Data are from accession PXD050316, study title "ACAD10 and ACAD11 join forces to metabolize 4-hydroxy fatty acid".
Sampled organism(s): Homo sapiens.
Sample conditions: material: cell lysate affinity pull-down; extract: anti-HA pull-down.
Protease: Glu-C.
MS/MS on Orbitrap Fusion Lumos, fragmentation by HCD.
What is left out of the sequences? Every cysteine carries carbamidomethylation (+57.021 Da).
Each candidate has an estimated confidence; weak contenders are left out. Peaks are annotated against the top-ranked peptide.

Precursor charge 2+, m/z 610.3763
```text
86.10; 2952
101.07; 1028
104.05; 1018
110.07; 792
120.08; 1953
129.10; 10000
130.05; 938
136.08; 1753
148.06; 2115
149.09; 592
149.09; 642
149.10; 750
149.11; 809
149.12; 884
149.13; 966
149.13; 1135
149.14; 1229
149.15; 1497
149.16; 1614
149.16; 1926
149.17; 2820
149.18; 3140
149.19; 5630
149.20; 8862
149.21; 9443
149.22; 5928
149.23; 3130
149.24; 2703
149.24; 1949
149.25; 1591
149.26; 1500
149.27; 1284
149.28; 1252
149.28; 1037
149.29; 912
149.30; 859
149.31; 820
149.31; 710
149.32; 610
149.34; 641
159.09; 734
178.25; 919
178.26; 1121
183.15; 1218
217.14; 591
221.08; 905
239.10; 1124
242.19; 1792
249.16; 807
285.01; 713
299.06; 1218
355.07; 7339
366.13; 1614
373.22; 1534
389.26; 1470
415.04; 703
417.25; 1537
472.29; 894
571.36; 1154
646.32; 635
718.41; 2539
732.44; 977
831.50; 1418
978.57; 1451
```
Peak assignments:
148.06  y1+ +E
718.41  y6+
831.50  y7+ +L
978.57  y8+ +F
242.19  b2+ +IK
389.26  b3+ +F
130.05  y1-H2O+
86.10  imm L/I
120.08  imm F
Top candidate: IKFLPFKVVE
Chance of being right: 65%